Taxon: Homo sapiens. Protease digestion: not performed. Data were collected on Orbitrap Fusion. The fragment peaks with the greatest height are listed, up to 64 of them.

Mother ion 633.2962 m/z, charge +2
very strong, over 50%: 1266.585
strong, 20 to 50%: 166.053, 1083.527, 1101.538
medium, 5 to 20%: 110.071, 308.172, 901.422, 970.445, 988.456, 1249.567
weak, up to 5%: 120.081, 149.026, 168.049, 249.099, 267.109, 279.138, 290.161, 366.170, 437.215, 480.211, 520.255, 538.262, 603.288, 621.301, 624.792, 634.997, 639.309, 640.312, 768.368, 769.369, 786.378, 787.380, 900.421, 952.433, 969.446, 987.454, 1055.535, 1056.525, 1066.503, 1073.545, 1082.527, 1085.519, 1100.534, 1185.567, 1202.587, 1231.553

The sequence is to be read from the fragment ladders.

The precursor at m/z 633.2962, charge 2+, has a neutral mass of 1264.578 Da.

y ions: C-terminus first, starting mass water plus a proton (19.018):
y1 166.053: +147.035 = M(+15.99)
y2 279.138: +113.085 = L/I
y3 366.170: +87.032 = S
y4 480.211: +114.041 = N
From the last y ion up to MH+: 785.37 = a gap that this step does not resolve

b ions in order from the N-terminus, measured from a proton (1.007):
b 308.172: +307.165 = a gap that this step does not resolve
b 437.215: +129.043 = E
b 538.262: +101.047 = T
b 639.309: +101.047 = T
b 786.378: +147.069 = F
b 900.421: +114.043 = N
b 987.454: +87.033 = S
b 1100.534: +113.080 = L/I
Delta (MH+ - H2O - last b): 147.04 = M(+15.99)

What the steps support is [gap 307.165]ETTFNSLM[Oxidation]; they leave the rest open. Leu and Ile weigh the same, so both are written L.

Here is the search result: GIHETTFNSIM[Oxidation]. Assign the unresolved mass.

The gap of 307.165 is GIH, calculated 307.164.
Whole peptide: calculated 1264.576 Da, measured 1264.578.

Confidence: 99%
What each peak is: immonium H at 110.071, immonium F at 120.081, y_1 at 166.053, y_2 at 279.138, b_3-H2O at 290.161, b_3 at 308.172, y_3 at 366.170, b_4 at 437.215, y_4 at 480.211, b_5-H2O at 520.255, b_5 at 538.262, b_6-H2O at 621.301, b_6 at 639.309, b_7-H2O at 768.368, b_7 at 786.378, b_8 at 900.421, b_9-H2O at 969.446, b_9 at 987.454, b_10-H2O at 1082.527, b_10 at 1100.534